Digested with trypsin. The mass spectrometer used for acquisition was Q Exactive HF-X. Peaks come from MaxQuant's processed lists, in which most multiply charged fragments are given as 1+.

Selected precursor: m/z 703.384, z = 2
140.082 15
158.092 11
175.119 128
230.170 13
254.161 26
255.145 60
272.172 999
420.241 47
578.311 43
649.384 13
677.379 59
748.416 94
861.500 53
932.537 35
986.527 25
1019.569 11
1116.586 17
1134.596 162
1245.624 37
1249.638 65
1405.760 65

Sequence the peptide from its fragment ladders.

Precursor: m/z 703.384; charge: 2+; neutral mass: 1404.753 Da.

y series | from C-terminus | start H2O + H+ (19.018):
y1 175.119: +156.101 = R
y2 272.172: +97.053 = P
y? 986.527: +714.355 = unidentified residues
End of the y ladder to MH+: 419.23 = D with the terminal +304.21

With a proton (1.007) as the starting point, the b ladder from the N-terminus reads:
b1 420.241: +419.234 = D with the terminal +304.21
b3 578.311: +158.070 = a gap that could be A + S, or G + T
b4 677.379: +99.068 = V
b5 748.416: +71.037 = A
b6 861.500: +113.084 = L/I
b7 932.537: +71.037 = A
b8 1019.569: +87.032 = S
b9 1134.596: +115.027 = D
MH+ minus water minus the last b ion: 253.15 = a gap that could be P + R

That gives (+304.21)-D(158.070 Da)VALASDPR; these steps do not settle the rest. L stands for leucine or isoleucine, which have the same mass.

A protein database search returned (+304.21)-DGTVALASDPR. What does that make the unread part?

Gap 158.070 -> GT (158.069)
Peptide mass: 1404.753 Da (calculated).

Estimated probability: 0.99
Interpreted peaks: 158.092: y(1)-17; 175.119: y(1); 254.161: y(2)-18; 255.145: y(2)-17; 272.172: y(2); 420.241: b(1); 578.311: b(3); 649.384: a(4); 677.379: b(4); 748.416: b(5); 861.500: b(6); 932.537: b(7); 986.527: y(10); 1019.569: b(8); 1116.586: b(9)-18; 1134.596: b(9); 1405.760: prec